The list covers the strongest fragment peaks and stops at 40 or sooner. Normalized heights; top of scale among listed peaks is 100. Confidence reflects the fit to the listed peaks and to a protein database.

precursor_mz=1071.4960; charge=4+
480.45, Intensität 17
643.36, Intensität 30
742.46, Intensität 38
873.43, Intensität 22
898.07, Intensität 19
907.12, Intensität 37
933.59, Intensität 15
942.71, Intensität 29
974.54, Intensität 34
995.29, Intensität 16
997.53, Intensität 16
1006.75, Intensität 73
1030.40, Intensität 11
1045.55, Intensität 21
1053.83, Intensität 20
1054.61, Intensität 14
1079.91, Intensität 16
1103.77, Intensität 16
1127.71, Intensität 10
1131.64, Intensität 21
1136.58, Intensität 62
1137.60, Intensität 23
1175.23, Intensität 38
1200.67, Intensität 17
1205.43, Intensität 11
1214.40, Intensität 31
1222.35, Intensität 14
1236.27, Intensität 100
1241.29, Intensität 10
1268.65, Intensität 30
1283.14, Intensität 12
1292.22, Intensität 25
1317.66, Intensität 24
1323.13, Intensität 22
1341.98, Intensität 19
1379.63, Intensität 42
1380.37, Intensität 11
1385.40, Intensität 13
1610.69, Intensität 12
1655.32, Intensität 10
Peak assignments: 480.45: y4, 643.36: y5, 742.46: y6, 873.43: y7, 907.12: y15 2+, 942.71: y16 2+, 974.54: y8, 995.29: b9, 1006.75: y17 2+, 1030.40: b18 2+, 1045.55: y9, 1079.91: b19 2+, 1103.77: y19-H2O 2+, 1127.71: b20-H2O 2+, 1136.58: b20 2+, 1200.67: b21 2+, 1205.43: b11-NH3, 1236.27: b22 2+, 1283.14: y22-H2O 2+, 1292.22: y22 2+, 1317.66: b23 2+, 1610.69: b28-H2O 2+, 1655.32: b29 2+
Suggested sequence: NNMTGAENYNLYDSIDDEVLQAYNEFTLATMVYYGLK (0.90)
Chemical formula: C190H280N44O65S2
Mass error: +3.5 ppm
Explained intensity: 64%
Cleavages seen: 14 of 36
Neutral mass: 4281.955 Da

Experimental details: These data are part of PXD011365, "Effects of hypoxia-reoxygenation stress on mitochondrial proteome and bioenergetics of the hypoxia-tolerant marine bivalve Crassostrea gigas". The biological source of the sample is Magallana gigas. Sample conditions: material: gill mitochondria. The digestion used trypsin. Fragmentation by CID. Expect fragment mass errors of up to 0.5 m/z.